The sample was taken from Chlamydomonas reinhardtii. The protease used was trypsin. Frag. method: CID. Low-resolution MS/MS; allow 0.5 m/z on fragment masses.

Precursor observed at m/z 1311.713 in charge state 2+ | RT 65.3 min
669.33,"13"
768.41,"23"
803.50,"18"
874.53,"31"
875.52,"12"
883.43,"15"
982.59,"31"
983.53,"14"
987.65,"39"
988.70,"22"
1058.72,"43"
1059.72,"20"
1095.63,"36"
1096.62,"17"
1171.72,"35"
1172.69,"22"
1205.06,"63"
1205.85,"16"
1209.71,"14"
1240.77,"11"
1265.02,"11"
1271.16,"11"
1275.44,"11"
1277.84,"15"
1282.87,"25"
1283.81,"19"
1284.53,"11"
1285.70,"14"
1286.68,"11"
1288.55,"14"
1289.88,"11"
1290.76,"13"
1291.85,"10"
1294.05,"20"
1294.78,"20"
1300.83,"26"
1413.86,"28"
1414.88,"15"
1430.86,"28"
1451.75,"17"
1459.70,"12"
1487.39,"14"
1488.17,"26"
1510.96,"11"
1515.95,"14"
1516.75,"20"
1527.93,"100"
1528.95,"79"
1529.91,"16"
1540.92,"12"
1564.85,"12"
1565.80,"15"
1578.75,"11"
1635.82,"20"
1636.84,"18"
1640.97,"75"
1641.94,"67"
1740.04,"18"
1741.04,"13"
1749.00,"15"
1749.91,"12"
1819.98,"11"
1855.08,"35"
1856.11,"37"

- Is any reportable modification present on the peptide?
  No, none to report.

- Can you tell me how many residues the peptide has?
  A total of 24 residues.

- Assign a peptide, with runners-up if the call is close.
    VDPLDDIDVINLELALADLEVISK, confident, 99%

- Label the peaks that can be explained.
  - y7, 803.50
- y8, 874.53
- y9, 987.65
- y10, 1058.72
- y11, 1171.72
- y12, 1300.83
- y13, 1413.86
- y14, 1527.93
- y15, 1640.97
- y16, 1740.04
- y17, 1855.08
- y22++, 1205.06
- b7, 768.41
- b8, 883.43
- b9, 982.59
- b10, 1095.63
- b11, 1209.71
- b13, 1451.75
- b14, 1564.85
- b15, 1635.82
- b16, 1749.00
- b17, 1819.98
- a12, 1294.78
- y8 13C, 875.52
- b9 13C, 983.53
- y9 13C, 988.70
- y10 13C, 1059.72
- b10 13C, 1096.62
- y11 13C, 1172.69
- y13 13C, 1414.88
- y14 13C, 1528.95
- b15 13C, 1636.84
- y15 13C, 1641.94
- y16 13C, 1741.04
- b16 13C, 1749.91
- y17 13C, 1856.11

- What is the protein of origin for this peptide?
  Obg-like ATPase 1 (CHLRE_13g562150v5, A0A2K3CYZ7), residues 153 to 176.

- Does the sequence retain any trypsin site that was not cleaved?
  Missed sites: 0.